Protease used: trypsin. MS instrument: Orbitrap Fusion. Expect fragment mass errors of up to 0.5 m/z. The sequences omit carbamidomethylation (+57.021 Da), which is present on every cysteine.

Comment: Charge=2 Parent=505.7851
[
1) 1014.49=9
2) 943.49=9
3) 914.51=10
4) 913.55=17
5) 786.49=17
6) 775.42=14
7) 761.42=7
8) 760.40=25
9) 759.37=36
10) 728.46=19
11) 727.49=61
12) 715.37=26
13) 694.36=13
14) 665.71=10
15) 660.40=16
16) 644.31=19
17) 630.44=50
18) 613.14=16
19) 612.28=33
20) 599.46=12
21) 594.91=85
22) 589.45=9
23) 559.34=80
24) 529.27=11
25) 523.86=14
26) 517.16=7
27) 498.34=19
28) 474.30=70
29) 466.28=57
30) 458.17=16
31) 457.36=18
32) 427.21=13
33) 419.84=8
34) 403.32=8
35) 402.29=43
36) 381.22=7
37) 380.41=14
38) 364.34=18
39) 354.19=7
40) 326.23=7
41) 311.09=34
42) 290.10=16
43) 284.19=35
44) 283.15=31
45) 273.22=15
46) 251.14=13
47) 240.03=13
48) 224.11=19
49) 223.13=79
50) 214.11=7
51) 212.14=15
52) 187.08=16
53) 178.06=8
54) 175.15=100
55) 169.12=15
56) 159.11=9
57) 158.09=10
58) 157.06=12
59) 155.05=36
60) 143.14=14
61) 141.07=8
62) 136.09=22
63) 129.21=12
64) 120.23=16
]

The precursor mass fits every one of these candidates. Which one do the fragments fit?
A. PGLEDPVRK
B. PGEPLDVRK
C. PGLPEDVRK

PGEPLDVRK, labeled B. Series b and y, matched ions: 4 for A, 10 for B and 5 for C.

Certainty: secure
Peak annotations:
129.21  y1-H2O
155.05  b2
284.19  b3
364.34  y6(2+)
381.22  b4
402.29  y3
403.32  y3+i
419.84  y7-H2O(2+)
457.36  y8(2+)
630.44  y5
727.49  y6
728.46  y6+i
913.55  y8
914.51  y8+i